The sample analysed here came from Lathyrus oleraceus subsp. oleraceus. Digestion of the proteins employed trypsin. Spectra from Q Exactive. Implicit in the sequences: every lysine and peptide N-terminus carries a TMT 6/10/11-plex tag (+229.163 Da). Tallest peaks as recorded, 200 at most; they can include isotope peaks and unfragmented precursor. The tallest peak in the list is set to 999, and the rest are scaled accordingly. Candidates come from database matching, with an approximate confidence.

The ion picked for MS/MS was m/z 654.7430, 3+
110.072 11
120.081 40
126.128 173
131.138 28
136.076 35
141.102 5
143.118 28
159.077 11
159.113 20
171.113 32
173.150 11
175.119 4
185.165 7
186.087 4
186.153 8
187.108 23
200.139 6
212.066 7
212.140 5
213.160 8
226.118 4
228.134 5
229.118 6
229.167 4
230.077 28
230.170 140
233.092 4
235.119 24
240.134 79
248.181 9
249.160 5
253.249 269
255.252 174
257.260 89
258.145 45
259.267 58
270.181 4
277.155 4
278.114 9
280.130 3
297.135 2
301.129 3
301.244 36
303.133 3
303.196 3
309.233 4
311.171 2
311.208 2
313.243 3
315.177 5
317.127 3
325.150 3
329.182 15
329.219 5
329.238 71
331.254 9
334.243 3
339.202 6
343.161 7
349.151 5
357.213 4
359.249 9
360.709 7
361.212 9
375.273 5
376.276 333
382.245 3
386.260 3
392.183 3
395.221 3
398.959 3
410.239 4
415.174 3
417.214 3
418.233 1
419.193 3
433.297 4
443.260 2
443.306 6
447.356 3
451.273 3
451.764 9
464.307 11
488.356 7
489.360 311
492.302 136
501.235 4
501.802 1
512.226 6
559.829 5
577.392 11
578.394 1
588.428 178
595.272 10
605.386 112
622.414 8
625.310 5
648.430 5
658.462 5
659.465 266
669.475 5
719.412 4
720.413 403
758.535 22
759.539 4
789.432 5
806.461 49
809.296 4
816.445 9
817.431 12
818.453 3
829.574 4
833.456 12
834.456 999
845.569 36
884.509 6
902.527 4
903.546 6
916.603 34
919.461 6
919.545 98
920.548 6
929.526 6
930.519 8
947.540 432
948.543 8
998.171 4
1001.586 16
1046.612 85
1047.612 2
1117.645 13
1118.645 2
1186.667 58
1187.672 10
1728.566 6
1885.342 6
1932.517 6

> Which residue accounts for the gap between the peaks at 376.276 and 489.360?
Spacing 113.084 -> leucine or isoleucine (L/I), residue mass 113.084.

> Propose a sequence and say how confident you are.
VYLDNIVASVAVLK [0.99]

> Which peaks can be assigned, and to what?
b5 (834.456) | b6 (947.540) | b4 (720.413) | y1 (376.276) | y2 (489.360) | y4 (659.465) | y3 (588.428) | reporter (126.128) | intact tag (230.170) | b2 (492.302) | b3 (605.386) | a6 (919.545) | b7 (1046.612) | internal-VAS-H2O (240.134) | b1 (329.238) | b9-H2O (1186.667) | a5 (806.461) | internal-VAS (258.145) | y6 (845.569) | a1 (301.244) | Y immonium (136.076) | y7 (916.603) | internal-VA (171.113) | reporter (131.138) | internal-VA-CO (143.118) | internal-DN (230.077) | internal-SV (187.108) | y5 (758.535) | internal-SV-CO (159.113) | internal-ASVA (329.182) | b8 (1117.645) | b5-NH3 (817.431) | internal-AS (159.077) | a3 (577.392) | a2 (464.307) | b9-H2O iso1 (1187.672) | b5-H2O (816.445) | y1-NH3 (359.249) | internal-IV (213.160) | b6-NH3 (930.519) | b6 iso1 (948.543) | internal-LDN (343.161) | internal-IV-CO (185.165) | b6-H2O (929.526) | internal-LD (229.118) | internal-NI-CO (200.139) | a6 iso1 (920.548) | internal-NI (228.134) | internal-YL-CO (249.160) | y5 iso1 (759.539) | internal-YL (277.155) | internal-VAV (270.181) | internal-VASV (357.213) | internal-YLD (392.183) | b7 iso1 (1047.612) | b8 iso1 (1118.645) | a3 iso1 (578.394)